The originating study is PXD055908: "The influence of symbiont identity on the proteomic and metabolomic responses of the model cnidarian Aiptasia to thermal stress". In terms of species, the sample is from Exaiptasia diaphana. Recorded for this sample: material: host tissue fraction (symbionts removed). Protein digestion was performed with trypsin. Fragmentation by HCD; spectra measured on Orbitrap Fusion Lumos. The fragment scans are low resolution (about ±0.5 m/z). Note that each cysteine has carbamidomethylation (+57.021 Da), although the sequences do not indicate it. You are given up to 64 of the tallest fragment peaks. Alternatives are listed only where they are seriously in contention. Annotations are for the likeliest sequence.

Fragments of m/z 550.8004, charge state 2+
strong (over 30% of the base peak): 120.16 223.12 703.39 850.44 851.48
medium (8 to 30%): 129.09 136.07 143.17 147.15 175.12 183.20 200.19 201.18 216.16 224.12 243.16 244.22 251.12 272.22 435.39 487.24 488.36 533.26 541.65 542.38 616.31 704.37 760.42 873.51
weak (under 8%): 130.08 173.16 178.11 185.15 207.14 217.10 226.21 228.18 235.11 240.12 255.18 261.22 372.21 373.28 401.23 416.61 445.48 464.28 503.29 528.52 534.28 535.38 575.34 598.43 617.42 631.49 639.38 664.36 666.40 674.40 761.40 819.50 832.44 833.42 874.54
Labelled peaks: y_1 +K 147.15, y_2 +N 261.22, y_4 +LE 503.29, y_6 +EQ 760.42, y_7 +I 873.51, b_2 +QV 228.18, b_5 +IEQ 598.43, y_1-H2O 129.09, y_2-NH3 244.22, a_2 200.19, y_2-H2O or y_4-H2O++ 243.16, p-H2O++ 541.65, y_6 M+1 761.40, y_7 M+1 874.54
Possible sequences: {"QVIEQLENK": "90%"}
Molecular formula: C47H81N13O17
Calculated mass: 1099.5873 Da
Explained intensity: 16%
Cleavages seen: 5 of 8
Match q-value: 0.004
Measured neutral mass: 1099.586 Da